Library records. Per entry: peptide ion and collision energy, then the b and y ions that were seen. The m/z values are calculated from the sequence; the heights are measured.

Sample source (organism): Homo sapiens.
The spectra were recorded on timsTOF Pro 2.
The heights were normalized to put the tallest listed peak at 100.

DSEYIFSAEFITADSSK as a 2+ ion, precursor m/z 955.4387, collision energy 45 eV
332.1088 100 b3
495.1722 73 b4
507.2409 46 y5
608.2562 43 b5
608.2886 40 y6
721.3727 43 y7
755.3246 60 b6
842.3567 72 b7
868.4411 67 y8
1068.5208 45 y10
1155.5529 38 y11
1302.6212 19 y12
1415.7053 33 y13

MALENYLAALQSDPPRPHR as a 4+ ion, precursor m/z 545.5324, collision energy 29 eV
380.2223 99 y6²⁺
409.2306 30 y3
481.2518 55 y8²⁺
545.2811 37 y9²⁺
559.2545 43 b5
601.8231 30 y10²⁺
637.3416 43 y11²⁺
672.8602 100 y12²⁺
722.3178 29 b6
729.4022 57 y13²⁺
759.4373 22 y6
810.9339 57 y14²⁺
835.4019 30 b7
906.4390 17 b8
977.4761 36 b9

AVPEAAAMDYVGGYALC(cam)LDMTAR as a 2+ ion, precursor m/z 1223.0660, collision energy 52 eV
347.2037 100 y3
468.2453 72 b5
539.2824 50 b6
593.2712 65 y5
610.3195 85 b7
706.3552 26 y6
741.3600 79 b8
856.3869 44 b9
866.3859 57 y7
979.4700 73 y8
1019.4503 31 b10
1050.5071 43 y9
1118.5187 85 b11
1175.5402 24 b12
1270.5918 77 y11
1327.6133 25 y12
1395.6249 65 b14

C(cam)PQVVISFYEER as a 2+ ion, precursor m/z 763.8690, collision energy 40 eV
258.0907 41 b2
304.1616 29 y2
386.1493 67 b3
433.2041 39 y3
485.2177 83 b4
584.2861 62 b5
596.2675 47 y4
697.3702 24 b6
743.3359 53 y5
784.4022 39 b7
830.3679 100 y6
931.4706 14 b8
943.4520 77 y7
1042.5204 53 y8
1094.5339 21 b9
1141.5887 28 y9
1223.5765 18 b10
1269.6473 35 y10
1366.7002 26 y11

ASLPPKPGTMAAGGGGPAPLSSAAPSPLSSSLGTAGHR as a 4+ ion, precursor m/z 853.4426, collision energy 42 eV
369.2133 82 b4
490.7653 57 b10²⁺
526.2839 57 b11²⁺
561.8024 55 b12²⁺
590.3132 45 b13²⁺
591.8149 100 y12²⁺
598.3056 27 y6
618.8239 54 b14²⁺
683.8573 50 y14²⁺
711.3896 45 y7
798.4105 27 y17²⁺
798.4217 31 y8
841.9265 61 y18²⁺
885.4537 24 y9
946.9949 42 y20²⁺
972.4857 5 y10
980.5234 20 b10
982.5134 26 y21²⁺
1031.0398 40 y22²⁺
1085.5698 68 y11
1180.6013 59 y27²⁺
1182.6226 6 y12
1350.6835 52 b16

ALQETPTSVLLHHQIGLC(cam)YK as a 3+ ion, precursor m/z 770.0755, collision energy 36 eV
313.1870 65 b3
543.2773 78 b5
578.2900 73 y9²⁺
634.8320 93 y10²⁺
640.3123 56 y5
645.8563 7 b12²⁺
691.3741 52 y11²⁺
753.3964 27 y6
828.4098 51 b8
834.9482 9 y14²⁺
883.4745 55 y15²⁺
933.9984 100 y16²⁺
998.5197 76 y17²⁺
1018.5139 44 y8
1040.5623 28 b10
1062.5490 89 y18²⁺

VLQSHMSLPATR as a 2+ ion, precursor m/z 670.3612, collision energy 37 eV
347.2037 49 y3
444.2565 100 y4
644.3726 61 y6
696.3497 22 b6
775.4131 91 y7
912.4720 42 y8
999.5040 45 y9

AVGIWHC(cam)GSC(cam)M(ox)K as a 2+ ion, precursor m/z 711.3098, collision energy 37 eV
294.1482 7 y2
527.2977 69 b5
598.2324 84 y5
664.3566 100 b6
758.2630 44 y6
824.3872 35 b7
895.3219 20 y7
1081.4012 46 y8

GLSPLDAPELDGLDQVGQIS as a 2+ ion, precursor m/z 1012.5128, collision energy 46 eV
468.2816 100 b5
503.2824 87 y5
583.3086 62 b6
654.3457 54 b7
746.3679 73 y7
880.4411 91 b9
993.5251 60 b10
1031.5004 24 y10
1278.6576 34 b13
1370.6798 31 y13
1441.7169 33 y14
1620.8115 40 b16

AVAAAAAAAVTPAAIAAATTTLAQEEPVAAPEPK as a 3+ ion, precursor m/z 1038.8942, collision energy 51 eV
242.1499 49 b3
244.1656 47 y2
313.1870 53 b4
373.2082 10 y3
384.2242 38 b5
455.2613 52 b6
470.2609 40 y4
526.2984 39 b7
541.2980 21 y5
597.3355 38 b8
612.3351 41 y6
668.3726 100 b9
689.8643 27 y13²⁺
711.4036 43 y7
767.4410 54 b10
808.4564 39 y8
868.4887 46 b11
937.4989 39 y9
965.5414 34 b12
1066.5415 35 y10
1107.6157 22 b14
1124.0970 42 y23²⁺
1174.6208 37 y24²⁺
1194.6001 39 y11
1265.6372 92 y12
1378.7213 29 y13
1479.7689 28 y14

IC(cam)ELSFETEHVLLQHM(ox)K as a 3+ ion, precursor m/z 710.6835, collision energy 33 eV
403.1646 62 b3
516.2487 74 b4
603.2807 91 b5
785.4338 96 y6
807.9009 95 y13²⁺
864.4429 100 y14²⁺
928.9642 46 y15²⁺
992.4688 84 b16²⁺